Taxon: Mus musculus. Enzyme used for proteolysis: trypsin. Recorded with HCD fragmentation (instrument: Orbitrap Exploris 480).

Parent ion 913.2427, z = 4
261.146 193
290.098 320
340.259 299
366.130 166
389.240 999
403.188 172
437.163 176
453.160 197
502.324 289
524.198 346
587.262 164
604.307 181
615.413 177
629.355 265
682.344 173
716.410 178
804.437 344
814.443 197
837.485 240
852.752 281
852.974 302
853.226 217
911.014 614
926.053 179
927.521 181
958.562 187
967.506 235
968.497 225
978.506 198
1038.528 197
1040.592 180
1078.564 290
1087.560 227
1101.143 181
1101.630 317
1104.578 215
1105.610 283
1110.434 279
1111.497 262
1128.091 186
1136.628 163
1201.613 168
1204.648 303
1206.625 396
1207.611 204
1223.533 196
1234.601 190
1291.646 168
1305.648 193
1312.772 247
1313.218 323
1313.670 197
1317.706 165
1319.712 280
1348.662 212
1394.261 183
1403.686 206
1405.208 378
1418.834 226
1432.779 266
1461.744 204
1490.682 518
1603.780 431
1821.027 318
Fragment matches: 261.146 is y2, 389.240 is y3, 502.324 is y4, 615.413 is y5, 958.562 is y8, 1105.610 is y9, 1418.834 is y12, 1821.027 is y16, 911.014 is y16^2+, 1101.143 is y20^2+, 1394.261 is y26^2+, 340.259 is b3, 629.355 is b6, 1603.780 is b16, 290.098 is internal SSD, 366.130 is internal SDY, 453.160 is internal SSDY
Candidate: LIISSDYAYGATGHPGIIPPHATLVFDVELLKLE
Chance of being right: 90%
Formula: C171H265N39O49 | Theoretical neutral mass: 3648.9443 Da | Precursor mass error: -0.7 ppm | Intensity explained: 32% | Bonds covered: 13 of 33 | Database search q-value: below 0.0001 | Source protein: Peptidyl-prolyl cis-trans isomerase FKBP1A (Fkbp1a, P26883) | Position in protein: 75-108 | Organism: Mus musculus | Observed mass: 3648.942 Da | Stretches of unproven order: S4-D6, Y7-A8, Y9-H14, P15-G16, P19-A22, T23-V25, D27-E29, L33-E34